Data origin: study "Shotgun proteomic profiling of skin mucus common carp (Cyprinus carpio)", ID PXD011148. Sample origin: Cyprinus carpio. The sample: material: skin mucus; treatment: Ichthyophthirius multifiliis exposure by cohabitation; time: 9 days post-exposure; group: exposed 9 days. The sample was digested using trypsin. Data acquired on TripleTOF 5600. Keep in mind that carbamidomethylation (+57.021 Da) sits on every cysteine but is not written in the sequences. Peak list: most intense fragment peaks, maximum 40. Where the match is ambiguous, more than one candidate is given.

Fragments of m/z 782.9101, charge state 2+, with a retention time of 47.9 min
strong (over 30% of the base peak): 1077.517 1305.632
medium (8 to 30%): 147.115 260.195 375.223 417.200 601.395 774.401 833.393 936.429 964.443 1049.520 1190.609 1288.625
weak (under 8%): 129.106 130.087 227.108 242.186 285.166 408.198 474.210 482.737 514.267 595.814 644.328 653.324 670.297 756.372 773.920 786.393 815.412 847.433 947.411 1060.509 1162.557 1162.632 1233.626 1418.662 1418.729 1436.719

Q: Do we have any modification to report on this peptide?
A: No modifications to list.

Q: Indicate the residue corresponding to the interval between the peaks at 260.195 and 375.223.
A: gap=115.028; residue=aspartate (D); residue mass=115.027

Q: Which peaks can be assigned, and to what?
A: 147.12 is y1 +K, 260.20 is y2 +I, 375.22 is y3 +D, 601.40 is y5 +LL, 285.17 is b2 +QR, 833.39 is b6, 417.20 is b6^2, 964.44 is b7 +M, 1077.52 is b8 +L, 1190.61 is b9 +L, 595.81 is b9^2, 1305.63 is b10 +D, 653.32 is b10^2, 1418.73 is b11 +I, 130.09 is y1-NH3, 242.19 is y2-H2O, 408.20 is b6-H2O^2, 947.41 is b7-NH3, 474.21 is b7-NH3^2, 1049.52 is a8, 773.92 is parent-H2O^2, 774.40 is parent-NH3^2

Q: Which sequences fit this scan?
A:
  QRQEYQMLLDIK (firm, 99%)

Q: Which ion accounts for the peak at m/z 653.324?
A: The ion b10^2 accounts for m/z 653.324: the first 10 residues (QRQEYQMLLD), charge 2+.

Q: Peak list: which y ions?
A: y1, y2, y3 and y5.

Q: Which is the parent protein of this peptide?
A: Keratin 91 (LOC109112079, A0A8C1M4Z8), residues 387 to 398; it is shared, with other genes numbering 2.

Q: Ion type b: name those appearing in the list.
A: b2, b6, b7, b8, b9, b10 and b11.